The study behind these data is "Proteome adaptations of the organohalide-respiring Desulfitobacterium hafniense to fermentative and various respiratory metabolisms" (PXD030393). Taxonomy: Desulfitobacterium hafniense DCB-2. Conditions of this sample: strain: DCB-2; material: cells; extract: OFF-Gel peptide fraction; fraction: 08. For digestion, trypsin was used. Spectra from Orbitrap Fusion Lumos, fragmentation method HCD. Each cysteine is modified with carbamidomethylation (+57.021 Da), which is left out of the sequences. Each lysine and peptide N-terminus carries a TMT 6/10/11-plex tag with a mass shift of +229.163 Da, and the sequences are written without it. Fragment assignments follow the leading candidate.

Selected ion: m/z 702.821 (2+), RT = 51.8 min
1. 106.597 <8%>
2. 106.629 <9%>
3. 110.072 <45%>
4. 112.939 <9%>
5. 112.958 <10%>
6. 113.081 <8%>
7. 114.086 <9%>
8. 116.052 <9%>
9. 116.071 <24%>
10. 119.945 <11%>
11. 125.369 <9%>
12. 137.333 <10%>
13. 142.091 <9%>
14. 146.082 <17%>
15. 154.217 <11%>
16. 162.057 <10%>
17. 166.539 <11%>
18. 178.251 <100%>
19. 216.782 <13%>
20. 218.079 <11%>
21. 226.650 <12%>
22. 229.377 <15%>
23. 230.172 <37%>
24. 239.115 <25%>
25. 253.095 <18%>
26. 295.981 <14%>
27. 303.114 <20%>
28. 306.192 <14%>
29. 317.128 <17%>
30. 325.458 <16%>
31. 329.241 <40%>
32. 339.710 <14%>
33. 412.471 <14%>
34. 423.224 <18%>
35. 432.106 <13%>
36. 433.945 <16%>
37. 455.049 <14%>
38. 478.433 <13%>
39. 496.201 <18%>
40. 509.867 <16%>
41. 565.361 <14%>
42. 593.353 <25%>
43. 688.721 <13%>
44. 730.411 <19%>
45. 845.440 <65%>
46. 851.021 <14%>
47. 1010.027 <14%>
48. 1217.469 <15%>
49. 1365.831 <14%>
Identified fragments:
y2 +H[Oxidation]M: 303.114
b1 +V: 329.241
b3 +TY: 593.353
b4 +H: 730.411
b5 +D: 845.440
b5 2+: 423.224
a3: 565.361
imm. H: 110.072
intact tag: 230.172
Peptide candidates:
* VTYHDPCH[Oxidation]M	70%
* VTYHDPCHM[Oxidation]	25%
The fragments leave the site open.